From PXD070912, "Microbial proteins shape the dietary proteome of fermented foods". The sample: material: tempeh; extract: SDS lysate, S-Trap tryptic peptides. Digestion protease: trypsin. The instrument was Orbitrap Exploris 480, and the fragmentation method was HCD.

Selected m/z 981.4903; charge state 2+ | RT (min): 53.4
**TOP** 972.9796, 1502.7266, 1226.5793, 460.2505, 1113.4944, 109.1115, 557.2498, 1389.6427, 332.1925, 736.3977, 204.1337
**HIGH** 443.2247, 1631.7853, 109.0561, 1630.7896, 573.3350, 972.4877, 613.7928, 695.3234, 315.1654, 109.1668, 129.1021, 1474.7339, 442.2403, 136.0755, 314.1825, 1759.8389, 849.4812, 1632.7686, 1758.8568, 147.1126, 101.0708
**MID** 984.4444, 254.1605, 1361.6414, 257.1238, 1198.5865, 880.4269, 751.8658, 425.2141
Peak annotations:
147.1126 y1 +K
204.1337 y2 +G
332.1925 y3 +Q
460.2505 y4 +Q
573.3350 y5 +I
736.3977 y6 +Y
849.4812 y7 +I
254.1605 b2 +RP
984.4444 b9
1113.4944 b10 +E
557.2498 b10^2
1226.5793 b11 +I
613.7928 b11^2
1389.6427 b12 +Y
695.3234 b12^2
1502.7266 b13 +I
751.8658 b13^2
1630.7896 b14 +Q
1758.8568 b15 +Q
129.1021 y1-H2O
314.1825 y3-H2O
315.1654 y3-NH3
442.2403 y4-H2O
443.2247 y4-NH3
1198.5865 a11
1361.6414 a12
1474.7339 a13
972.4877 p-H2O^2
972.9796 p-NH3^2
257.1238 int. QQ
101.0708 Q immonium
136.0755 Y immonium
1631.7853 b14 isotope
Proposed peptide: RPSYTN[-17.0265]GPQEIYIQQGK
Match probability: 45%
Competing matches: RPSYTNGPQ[-17.0265]EIYIQQGK, probability 20%
Observed mass: 1960.966 Da